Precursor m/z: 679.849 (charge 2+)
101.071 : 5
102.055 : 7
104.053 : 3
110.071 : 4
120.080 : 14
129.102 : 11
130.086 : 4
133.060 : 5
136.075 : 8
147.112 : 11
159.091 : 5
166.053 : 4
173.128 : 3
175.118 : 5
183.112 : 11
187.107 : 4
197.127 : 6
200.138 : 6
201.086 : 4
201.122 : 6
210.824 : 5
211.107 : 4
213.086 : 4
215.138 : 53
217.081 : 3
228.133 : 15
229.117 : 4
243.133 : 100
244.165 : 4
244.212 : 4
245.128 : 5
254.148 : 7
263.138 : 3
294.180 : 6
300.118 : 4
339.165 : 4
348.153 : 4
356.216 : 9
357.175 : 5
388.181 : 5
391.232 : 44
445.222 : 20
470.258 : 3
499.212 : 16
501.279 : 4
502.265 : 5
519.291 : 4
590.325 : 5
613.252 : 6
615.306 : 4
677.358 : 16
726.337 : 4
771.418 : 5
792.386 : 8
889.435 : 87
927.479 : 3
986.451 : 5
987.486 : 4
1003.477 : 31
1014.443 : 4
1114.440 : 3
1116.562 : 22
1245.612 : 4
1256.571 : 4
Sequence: IEINPDSAQPFK [near certain, 99%]
Formula: C61H95N15O20 | Explained intensity: 79% | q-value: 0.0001 | Order not shown by the fragments: none
Assignments: 101.071: immonium Q | 102.055: immonium E | 120.080: immonium F | 129.102: y1-H2O | 130.086: y1-NH3 | 147.112: y1 | 200.138: internal-IN-CO | 213.086: internal-PD | 215.138: a2 | 228.133: internal-IN | 243.133: b2 | 245.128: internal-PF | 294.180: y2 | 300.118: internal-PDS | 339.165: internal-EIN-H2O | 356.216: b3 | 357.175: internal-EIN | 388.181: y7-NH3++ | 391.232: y3 | 445.222: y8++ | 470.258: b4 | 499.212: internal-PDSAQ | 501.279: y4-H2O | 502.265: y4-NH3 | 519.291: y4 | 590.325: y5 | 677.358: y6 | 792.386: y7 | 889.435: y8 | 986.451: y9-NH3 | 1003.477: y9 | 1116.562: y10 | 1245.612: y11

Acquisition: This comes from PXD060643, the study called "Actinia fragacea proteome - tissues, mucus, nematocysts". Material from Actinia fragacea was analysed. Recorded for this sample: extract: SDT buffer protein extract, trypsin digest. Protease: trypsin. Precursors were fragmented using HCD; instrument: Q Exactive HF.